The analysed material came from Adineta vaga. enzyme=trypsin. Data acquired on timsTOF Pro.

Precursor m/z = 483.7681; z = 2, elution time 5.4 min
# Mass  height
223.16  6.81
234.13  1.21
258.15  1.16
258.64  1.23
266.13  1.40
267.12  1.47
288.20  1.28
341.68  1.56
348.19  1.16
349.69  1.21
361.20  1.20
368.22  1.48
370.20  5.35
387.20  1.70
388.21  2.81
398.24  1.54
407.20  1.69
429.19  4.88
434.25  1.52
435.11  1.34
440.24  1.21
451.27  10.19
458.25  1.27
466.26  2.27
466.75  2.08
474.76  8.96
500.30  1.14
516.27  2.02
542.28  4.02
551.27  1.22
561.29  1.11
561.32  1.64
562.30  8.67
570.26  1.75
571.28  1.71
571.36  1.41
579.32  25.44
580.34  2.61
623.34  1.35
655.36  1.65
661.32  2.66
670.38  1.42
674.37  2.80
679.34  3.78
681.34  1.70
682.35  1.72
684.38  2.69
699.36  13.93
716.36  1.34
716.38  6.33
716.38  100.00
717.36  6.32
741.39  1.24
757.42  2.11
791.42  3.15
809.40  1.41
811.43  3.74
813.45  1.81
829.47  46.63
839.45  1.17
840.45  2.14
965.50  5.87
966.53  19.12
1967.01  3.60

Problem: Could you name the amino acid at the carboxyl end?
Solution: R (arginine).

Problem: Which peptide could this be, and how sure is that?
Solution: HLHQYLR [secure, 99%]

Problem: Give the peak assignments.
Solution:
288.20  y2
451.27  y3
579.32  y4
716.38  y5
829.47  y6
388.21  b3
516.27  b4
258.64  b4++
679.34  b5
434.25  y3-NH3
561.32  y4-H2O
562.30  y4-NH3
699.36  y5-NH3
370.20  b3-H2O
661.32  b5-H2O
223.16  a2
474.76  prec-H2O++
966.53  prec
266.13  internal HQ
542.28  internal LHQY

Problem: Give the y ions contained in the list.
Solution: y2, y3, y4, y5 and y6.

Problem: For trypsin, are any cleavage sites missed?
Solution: No site was missed.

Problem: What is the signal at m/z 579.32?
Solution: That's y4 at m/z 579.32, in other words the last 4 residues (QYLR), charge 1+.